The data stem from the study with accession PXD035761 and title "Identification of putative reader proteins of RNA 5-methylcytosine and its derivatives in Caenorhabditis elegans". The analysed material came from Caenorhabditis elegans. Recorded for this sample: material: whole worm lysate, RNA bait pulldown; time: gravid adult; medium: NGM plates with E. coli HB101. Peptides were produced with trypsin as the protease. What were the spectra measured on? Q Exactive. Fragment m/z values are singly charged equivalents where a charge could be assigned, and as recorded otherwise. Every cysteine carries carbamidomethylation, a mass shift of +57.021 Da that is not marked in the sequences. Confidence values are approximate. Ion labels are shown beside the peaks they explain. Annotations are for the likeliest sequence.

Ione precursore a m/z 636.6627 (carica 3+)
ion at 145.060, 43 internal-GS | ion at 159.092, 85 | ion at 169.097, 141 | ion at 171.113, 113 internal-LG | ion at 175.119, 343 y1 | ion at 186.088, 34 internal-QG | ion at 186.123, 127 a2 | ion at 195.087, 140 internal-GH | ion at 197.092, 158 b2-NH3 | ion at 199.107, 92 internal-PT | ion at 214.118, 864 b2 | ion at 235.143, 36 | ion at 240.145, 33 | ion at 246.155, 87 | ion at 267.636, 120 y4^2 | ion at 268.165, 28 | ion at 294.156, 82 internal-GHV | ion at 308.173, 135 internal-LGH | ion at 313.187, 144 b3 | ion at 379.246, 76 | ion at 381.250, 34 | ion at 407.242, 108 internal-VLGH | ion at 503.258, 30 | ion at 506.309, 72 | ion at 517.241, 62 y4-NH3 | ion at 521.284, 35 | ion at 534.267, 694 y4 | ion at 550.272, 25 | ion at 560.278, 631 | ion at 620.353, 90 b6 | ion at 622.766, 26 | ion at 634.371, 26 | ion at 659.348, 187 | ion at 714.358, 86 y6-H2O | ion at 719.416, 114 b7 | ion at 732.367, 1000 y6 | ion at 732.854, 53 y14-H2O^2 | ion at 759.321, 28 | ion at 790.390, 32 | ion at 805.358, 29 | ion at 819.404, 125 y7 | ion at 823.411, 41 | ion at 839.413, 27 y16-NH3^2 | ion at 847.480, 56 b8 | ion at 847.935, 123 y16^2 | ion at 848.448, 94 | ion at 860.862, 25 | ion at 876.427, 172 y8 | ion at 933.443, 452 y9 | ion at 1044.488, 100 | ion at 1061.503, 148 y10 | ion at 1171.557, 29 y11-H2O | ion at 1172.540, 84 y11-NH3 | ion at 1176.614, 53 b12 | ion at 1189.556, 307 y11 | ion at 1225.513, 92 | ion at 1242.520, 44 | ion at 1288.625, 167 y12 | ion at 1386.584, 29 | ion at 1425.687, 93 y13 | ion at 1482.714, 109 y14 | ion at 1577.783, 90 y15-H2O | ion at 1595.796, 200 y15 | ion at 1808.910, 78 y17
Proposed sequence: VNVLGHVQQGGSPTPFDR (99%)
Modifications: none
Theoretical neutral mass: 1906.9650 Da
Matched intensity: 77%
Cleavages seen: 14 of 17
Protein: ATP-dependent 6-phosphofructokinase 1 (pfk-1.1, Q9TZL8)
Position in protein: 691-708
Species: Caenorhabditis elegans